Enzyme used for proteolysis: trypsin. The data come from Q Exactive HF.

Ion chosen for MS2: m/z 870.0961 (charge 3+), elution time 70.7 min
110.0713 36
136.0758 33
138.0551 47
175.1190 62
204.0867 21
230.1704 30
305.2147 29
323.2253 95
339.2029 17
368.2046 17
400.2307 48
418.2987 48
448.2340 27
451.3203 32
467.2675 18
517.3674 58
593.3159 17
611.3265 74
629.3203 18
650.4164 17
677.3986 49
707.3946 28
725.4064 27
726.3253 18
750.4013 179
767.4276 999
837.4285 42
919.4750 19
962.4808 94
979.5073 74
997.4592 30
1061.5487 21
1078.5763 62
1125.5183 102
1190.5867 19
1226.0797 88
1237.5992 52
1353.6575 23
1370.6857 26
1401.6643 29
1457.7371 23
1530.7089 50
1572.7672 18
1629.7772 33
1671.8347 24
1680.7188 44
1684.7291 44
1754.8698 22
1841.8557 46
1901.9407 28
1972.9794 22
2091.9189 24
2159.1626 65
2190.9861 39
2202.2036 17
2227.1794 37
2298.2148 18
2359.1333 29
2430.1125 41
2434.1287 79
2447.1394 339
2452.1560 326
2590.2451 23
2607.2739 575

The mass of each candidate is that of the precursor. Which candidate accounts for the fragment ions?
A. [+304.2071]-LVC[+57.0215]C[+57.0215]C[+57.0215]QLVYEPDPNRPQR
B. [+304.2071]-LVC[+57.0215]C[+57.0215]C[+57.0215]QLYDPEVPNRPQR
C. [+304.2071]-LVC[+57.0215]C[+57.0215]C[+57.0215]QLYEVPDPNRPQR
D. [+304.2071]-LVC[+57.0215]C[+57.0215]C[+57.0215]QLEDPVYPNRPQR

It is C, [+304.2071]-LVC[+57.0215]C[+57.0215]C[+57.0215]QLYEVPDPNRPQR.

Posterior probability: 99%
Annotation: y(6)+ (767.4276) | y(6)-NH3+ (750.4013) | b(6)+ (1125.5183) | y(8)-NH3+ (962.4808) | y(8)+ (979.5073) | y(1)+ (175.1190) | y(9)+ (1078.5763) | b(2)+ (517.3674) | b(9)+ (1530.7089) | b(3)+ (677.3986) | y(3)+ (400.2307) | b(1)+ (418.2987) | b(12)+ (1841.8557) | b(4)+ (837.4285) | y(17)+ (2190.9861) | imm(Y) (136.0758) | b(10)+ (1629.7772) | b(5)+ (997.4592) | b(8)+ (1401.6643) | cleaved tag (305.2147) | y(11)+ (1370.6857) | y(16)+ (2091.9189) | y(11)-NH3+ (1353.6575) | y(9)-NH3+ (1061.5487) | y(10)-NH3+ (1190.5867) | int. PNRPQ (593.3159) | int. PNR (368.2046)